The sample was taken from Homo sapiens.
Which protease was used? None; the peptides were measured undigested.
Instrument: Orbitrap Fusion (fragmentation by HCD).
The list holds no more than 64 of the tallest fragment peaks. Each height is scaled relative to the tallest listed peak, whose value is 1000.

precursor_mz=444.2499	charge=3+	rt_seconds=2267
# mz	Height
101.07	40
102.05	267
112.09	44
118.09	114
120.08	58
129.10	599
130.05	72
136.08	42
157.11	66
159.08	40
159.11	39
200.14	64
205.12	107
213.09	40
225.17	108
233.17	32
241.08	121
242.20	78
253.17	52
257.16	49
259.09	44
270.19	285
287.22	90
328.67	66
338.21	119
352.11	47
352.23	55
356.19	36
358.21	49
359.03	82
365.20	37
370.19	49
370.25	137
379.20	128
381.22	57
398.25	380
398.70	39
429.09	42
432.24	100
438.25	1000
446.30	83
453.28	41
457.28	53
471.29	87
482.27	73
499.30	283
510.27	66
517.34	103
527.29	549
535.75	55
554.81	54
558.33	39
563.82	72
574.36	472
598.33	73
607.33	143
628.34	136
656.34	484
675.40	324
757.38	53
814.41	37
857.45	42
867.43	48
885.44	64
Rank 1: RLQEETGAKISV
Certainty: 99%
Monoisotopic mass: 1329.7252 Da | Precursor mass error: +2.0 ppm | Explained intensity: 77% | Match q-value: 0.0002 | Organism: Homo sapiens | Order taken from the database: R1-L2, K9-I10
Assignments: 438.25 precursor-H2O³⁺ | 527.29 b4 | 656.34 b5 | 574.36 y6 | 398.25 b3 | 675.40 y7 | 270.19 b2 | 499.30 a4 | 102.05 E immonium | 607.33 b11²⁺ | 370.25 int. GAKI | 628.34 a5 | 379.20 b6²⁺ | 241.08 int. EE-H2O | 338.21 y7²⁺ | 118.09 y1 | 205.12 y2 | 517.34 y5 | 446.30 y4 | 242.20 a2 | 598.33 b11-H2O²⁺ | 563.82 b10²⁺ | 328.67 b5²⁺ | 510.27 b4-NH3 | 885.44 b8 | 200.14 int. AK | 381.22 b3-NH3 | 554.81 b10-H2O²⁺ | 757.38 b6 | 253.17 b2-NH3 | 358.21 int. TGAK | 370.19 b6-H2O²⁺ | 257.16 int. GAK | 867.43 b8-H2O | 259.09 int. EE | 112.09 R-NH3 immonium | 857.45 a8 | 159.08 int. TG | 101.07 Q immonium | 398.70 b7-H2O²⁺ | 814.41 b7